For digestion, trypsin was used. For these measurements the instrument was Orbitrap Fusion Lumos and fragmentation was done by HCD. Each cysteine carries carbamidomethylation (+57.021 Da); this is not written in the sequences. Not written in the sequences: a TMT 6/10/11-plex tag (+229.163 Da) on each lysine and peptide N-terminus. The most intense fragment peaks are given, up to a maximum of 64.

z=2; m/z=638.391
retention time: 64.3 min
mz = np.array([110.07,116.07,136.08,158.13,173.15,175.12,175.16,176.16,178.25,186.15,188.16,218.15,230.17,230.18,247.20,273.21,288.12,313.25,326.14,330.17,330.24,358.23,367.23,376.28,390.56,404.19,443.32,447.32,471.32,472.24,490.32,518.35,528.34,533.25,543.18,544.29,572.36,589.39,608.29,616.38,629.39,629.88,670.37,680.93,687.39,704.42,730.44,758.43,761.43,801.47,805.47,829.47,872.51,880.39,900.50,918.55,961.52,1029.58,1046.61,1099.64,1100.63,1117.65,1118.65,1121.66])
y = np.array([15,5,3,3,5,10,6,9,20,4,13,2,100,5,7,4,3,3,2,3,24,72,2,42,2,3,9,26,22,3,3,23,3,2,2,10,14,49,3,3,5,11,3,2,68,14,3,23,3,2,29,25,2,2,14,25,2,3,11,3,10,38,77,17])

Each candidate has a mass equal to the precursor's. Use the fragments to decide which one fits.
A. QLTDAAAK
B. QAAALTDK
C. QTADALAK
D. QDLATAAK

Choice A, QLTDAAAK. Per candidate, the matched b and y ions number 14 for A, 4 for B, 6 for C and 8 for D.

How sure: confident
Ion assignments: 230.17: tag ion | 288.12: int(TDA) | 330.17: int(LTD) | 330.24: a1 | 358.23: b1 | 376.28: y1 | 443.32: a2 | 447.32: y2 | 471.32: b2 | 518.35: y3 | 572.36: b3 | 589.39: y4 | 629.39: p-H2O^2 | 629.88: p-NH3^2 | 670.37: b4-NH3 | 687.39: b4 | 704.42: y5 | 730.44: a5 | 758.43: b5 | 801.47: a6 | 805.47: y6 | 829.47: b6 | 872.51: a7 | 900.50: b7 | 918.55: y7